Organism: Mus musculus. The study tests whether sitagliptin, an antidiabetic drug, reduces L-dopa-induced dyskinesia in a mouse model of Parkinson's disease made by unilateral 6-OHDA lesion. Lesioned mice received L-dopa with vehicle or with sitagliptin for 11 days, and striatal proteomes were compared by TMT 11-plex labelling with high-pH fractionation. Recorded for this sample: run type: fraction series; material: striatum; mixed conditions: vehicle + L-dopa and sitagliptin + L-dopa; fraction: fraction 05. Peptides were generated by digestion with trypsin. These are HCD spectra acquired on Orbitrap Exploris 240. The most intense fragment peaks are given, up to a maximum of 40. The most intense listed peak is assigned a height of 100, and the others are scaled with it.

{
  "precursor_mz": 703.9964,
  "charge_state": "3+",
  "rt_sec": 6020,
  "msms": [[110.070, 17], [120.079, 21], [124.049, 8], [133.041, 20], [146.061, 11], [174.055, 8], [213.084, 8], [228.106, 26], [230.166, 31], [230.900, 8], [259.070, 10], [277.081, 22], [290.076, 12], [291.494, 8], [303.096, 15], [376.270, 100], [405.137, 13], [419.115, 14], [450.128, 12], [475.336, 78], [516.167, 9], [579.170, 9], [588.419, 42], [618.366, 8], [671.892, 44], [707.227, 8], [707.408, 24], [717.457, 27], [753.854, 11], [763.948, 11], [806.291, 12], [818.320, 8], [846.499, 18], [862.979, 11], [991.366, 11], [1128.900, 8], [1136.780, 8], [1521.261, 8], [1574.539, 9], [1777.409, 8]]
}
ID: [Acetyl]-MEM[Oxidation]EQVNALC[Carbamidomethyl]EELVK[TMT6plex] (confident)
Modified residues: acetylation on the N-terminus, oxidation on M3, carbamidomethylation on C10 and a TMT 6/10/11-plex tag on K15; Mass error: -15.2 ppm; Matched intensity: 64%; Cleavages seen: 12 of 14; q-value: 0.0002; Species: Mus musculus; Precursor neutral mass: 2108.967 Da
Matched peaks:
imm. C(cam) 133.041
a1 146.061
b1 174.055
intact tag 230.166
EM[Oxidation]-18 internal 259.070
EM[Oxidation] internal 277.081
C[Carbamidomethyl]E internal 290.076
b2 303.096
y1 376.270
M[Oxidation]EQ internal 405.137
C[Carbamidomethyl]EE internal 419.115
b3 450.128
y2 475.336
b4 579.170
y3 588.419
b5 707.227
y4 717.457
b6 806.291
y5 846.499
b8 991.366